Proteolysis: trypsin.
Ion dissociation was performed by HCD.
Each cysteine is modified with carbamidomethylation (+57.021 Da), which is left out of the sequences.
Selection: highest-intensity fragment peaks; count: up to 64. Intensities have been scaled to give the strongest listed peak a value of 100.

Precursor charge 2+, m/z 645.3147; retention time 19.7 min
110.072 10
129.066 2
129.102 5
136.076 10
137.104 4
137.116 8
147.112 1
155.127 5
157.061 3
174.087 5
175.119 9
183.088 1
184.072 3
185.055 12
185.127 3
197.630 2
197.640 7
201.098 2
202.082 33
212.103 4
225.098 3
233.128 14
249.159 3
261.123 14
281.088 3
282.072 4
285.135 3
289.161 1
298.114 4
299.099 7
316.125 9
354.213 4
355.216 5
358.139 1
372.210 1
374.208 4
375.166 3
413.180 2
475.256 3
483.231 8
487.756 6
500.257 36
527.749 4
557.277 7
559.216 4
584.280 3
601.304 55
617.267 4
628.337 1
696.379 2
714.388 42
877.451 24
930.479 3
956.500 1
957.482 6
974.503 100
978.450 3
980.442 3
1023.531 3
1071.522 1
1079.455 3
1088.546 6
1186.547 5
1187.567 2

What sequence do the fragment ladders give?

The precursor's neutral mass is 1288.615 Da, given m/z 645.3147 and charge 2+.

For the y series, read from the C-terminus and start from water plus a proton (19.018):
y1 175.119: +156.101 = R
y2 289.161: +114.042 = N
y4 500.257: +211.096 = a gap that fits N + P (order open)
y5 601.304: +101.047 = T
y6 714.388: +113.084 = L/I
y7 877.451: +163.063 = Y
y8 974.503: +97.052 = P
y9 1088.546: +114.043 = N
What remains between the final y ion and the whole peptide (MH+)? 201.08 = a gap that fits N + S (order open)

b ions in order from the N-terminus, measured from a proton (1.007):
b2 202.082: +201.075 = a gap that fits N + S (order open)
b3 316.125: +114.043 = N
b4 413.180: +97.055 = P

What the steps support is <201.075>NPYLT<211.096>NR; they leave the rest open. L stands for leucine or isoleucine, which have the same mass.

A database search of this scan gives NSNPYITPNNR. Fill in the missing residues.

The gap of 201.075 is NS, calculated 201.075.
The gap of 211.096 is PN, calculated 211.096.
Total: 1288.616 Da calculated, 1288.615 Da from the precursor.

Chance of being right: 99%
Fragment annotation:
175.119  y1
289.161  y2
500.257  y4
601.304  y5
714.388  y6
877.451  y7
974.503  y8
487.756  y8 2+
1088.546  y9
202.082  b2
316.125  b3
413.180  b4
483.231  y4-NH3
584.280  y5-NH3
696.379  y6-H2O
956.500  y8-H2O
957.482  y8-NH3
1071.522  y9-NH3
184.072  b2-H2O
185.055  b2-NH3
298.114  b3-H2O
299.099  b3-NH3
559.216  b5-NH3
174.087  a2
212.103  internal NP
233.128  internal PY-CO
261.123  internal PY
374.208  internal PYI
375.166  internal NPY
475.256  internal PYIT
136.076  imm. Y